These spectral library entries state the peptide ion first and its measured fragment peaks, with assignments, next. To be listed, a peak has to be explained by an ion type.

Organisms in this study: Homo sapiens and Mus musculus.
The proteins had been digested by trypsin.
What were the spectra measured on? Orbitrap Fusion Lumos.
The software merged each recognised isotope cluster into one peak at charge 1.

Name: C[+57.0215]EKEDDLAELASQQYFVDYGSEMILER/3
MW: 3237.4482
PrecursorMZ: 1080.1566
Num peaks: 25
175.119 280 y(1)
201.088 57 internal AE
216.099 98 internal SQ
243.134 49 internal EL
257.125 94 internal QQ
290.081 96 b(2)
304.162 105 y(2)
314.173 82 internal LAE
344.157 83 internal SQQ
417.245 118 y(3)
545.723 97 b(9)++
661.373 125 y(5)
777.272 99 b(6)
790.419 90 y(6)
877.453 89 y(7)
890.361 122 b(7)
934.465 643 y(8)
961.388 149 b(8)
1090.436 333 b(9)
1097.529 901 y(9)
1203.534 80 b(10)
1212.556 999 y(10)
1311.621 627 y(11)
1458.689 844 y(12)
1621.748 543 y(13)
Estimated probability: 99%

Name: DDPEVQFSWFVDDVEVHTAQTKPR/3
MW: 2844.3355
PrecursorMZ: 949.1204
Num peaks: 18
159.091 359 Imm-W
272.172 218 y(2)
326.172 282 internal PEV
328.117 269 b(3)
342.128 181 internal DPE
342.200 213 y(6)-NH3++
421.188 193 internal FSW
457.157 462 b(4)
700.416 497 y(6)
801.458 297 y(7)
938.516 830 y(8)
1037.583 413 y(9)
1166.626 577 y(10)
1265.698 283 y(11)
1380.729 340 y(12)
1495.756 999 y(13)
1594.817 390 y(14)
1741.870 217 y(15)
Estimated probability: 99%